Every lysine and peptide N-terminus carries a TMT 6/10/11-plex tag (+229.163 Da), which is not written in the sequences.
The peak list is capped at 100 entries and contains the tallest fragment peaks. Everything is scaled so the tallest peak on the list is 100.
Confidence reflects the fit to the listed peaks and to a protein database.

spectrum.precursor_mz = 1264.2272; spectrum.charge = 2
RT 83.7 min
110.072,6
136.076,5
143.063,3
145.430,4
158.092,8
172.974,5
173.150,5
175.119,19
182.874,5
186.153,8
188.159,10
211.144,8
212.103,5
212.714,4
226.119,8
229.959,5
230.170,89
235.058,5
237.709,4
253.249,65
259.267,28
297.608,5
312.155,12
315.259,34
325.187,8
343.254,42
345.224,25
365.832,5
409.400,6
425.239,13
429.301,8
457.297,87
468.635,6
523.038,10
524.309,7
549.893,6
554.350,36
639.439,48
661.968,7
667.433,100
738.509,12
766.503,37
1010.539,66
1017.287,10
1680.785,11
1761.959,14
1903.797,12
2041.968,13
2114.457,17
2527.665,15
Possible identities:
#1 INPLVPVDLVIDHSVQVDVAR, probability 90%
Modified residues: only the fixed ones
Precursor mass error: +1.0 ppm
Bond coverage: 8 of 20
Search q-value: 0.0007
Species: Pisum sativum
Observed mass: 2526.440 Da
Peak labels: 110.072 is immonium H, 158.092 is y1-NH3, 175.119 is y1, 211.144 is PL internal, 212.103 is NP internal, 230.170 is cleaved tag, 312.155 is PVD internal, 315.259 is a1, 325.187 is NPL internal, 343.254 is b1, 345.224 is y3, 425.239 is PVDL internal, 429.301 is a2, 457.297 is b2, 524.309 is PVDLV internal, 554.350 is b3, 639.439 is a4, 667.433 is b4, 738.509 is a5, 766.503 is b5, 1010.539 is y9, 1761.959 is y16

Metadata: Sample origin: Lathyrus oleraceus subsp. oleraceus. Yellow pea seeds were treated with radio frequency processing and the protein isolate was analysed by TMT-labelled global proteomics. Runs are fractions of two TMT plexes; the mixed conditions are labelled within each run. The sample: material: seed protein isolate. The protease here was trypsin. For these measurements the instrument was Q Exactive.